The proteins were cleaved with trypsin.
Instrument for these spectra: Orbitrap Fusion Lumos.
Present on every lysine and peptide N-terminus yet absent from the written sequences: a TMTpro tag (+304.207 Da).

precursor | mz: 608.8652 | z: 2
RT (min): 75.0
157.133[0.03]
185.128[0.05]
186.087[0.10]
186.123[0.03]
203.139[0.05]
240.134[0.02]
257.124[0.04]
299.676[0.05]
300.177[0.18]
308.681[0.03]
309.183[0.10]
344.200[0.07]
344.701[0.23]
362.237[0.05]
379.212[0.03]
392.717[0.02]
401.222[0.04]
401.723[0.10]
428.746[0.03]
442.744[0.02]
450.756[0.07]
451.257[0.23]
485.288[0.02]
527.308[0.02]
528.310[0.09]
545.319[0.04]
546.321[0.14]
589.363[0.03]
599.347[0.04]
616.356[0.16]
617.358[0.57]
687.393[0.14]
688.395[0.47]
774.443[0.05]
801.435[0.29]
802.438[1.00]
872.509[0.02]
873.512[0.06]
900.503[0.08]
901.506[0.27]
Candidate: GPSAANVIAL
Assignment confidence: 99%
Chemical formula: C48[13C]7H94N12[15N]2O16; Precursor error: +0.9 ppm; Bond coverage: 7 of 9; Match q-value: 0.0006; Order not fixed by the main ion series: P2-S3, A9-L10
What each peak is: 203.139 y(2), 362.237 b(1), 546.321 b(3), 617.358 b(4), 688.395 b(5), 802.438 b(6), 901.506 b(7), 185.128 y(2)-H2O, 528.310 b(3)-H2O, 599.347 b(4)-H2O, 589.363 a(4), 774.443 a(6), 873.512 a(7), 186.087 internal-AN, 257.124 internal-AAN